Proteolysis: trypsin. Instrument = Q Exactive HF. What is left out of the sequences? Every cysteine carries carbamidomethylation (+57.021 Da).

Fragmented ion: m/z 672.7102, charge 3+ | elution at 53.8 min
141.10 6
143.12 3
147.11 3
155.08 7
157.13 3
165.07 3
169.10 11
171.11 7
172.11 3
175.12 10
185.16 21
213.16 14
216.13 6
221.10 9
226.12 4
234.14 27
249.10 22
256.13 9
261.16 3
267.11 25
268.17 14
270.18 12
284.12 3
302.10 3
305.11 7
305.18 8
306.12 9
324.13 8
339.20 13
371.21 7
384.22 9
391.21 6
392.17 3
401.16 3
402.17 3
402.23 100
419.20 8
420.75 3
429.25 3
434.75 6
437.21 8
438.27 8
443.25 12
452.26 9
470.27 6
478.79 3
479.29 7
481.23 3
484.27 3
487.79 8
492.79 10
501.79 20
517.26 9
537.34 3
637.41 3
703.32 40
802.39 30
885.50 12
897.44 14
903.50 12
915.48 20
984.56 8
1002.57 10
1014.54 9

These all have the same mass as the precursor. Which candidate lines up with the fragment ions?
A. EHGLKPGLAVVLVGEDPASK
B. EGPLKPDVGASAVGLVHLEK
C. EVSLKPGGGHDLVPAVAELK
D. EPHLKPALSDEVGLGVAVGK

It is A, EHGLKPGLAVVLVGEDPASK.

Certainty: 99%
Fragment matches:
int PA-CO	141.10
int GL-CO	143.12
y1	147.11
int PG	155.08
int PA	169.10
int GL	171.11
int VL-CO	185.16
int VL	213.16
y2-H2O	216.13
y2	234.14
b2-H2O	249.10
int PAS	256.13
b2	267.11
int PGL	268.17
int AVV	270.18
int DPA	284.12
int GED	302.10
y3	305.18
b3-H2O	306.12
b3	324.13
int PGLA	339.20
y4-H2O	384.22
int VGED	401.16
y4	402.23
b4-H2O	419.20
b4	437.21
int PGLAV	438.27
b9-H2O++	443.25
b9++	452.26
b10-H2O++	492.79
b10++	501.79
y5	517.26
int PGLAVV	537.34
y7	703.32
y8	802.39
b9-H2O	885.50
b9	903.50
y9	915.48
b10-H2O	984.56
b10	1002.57
y10	1014.54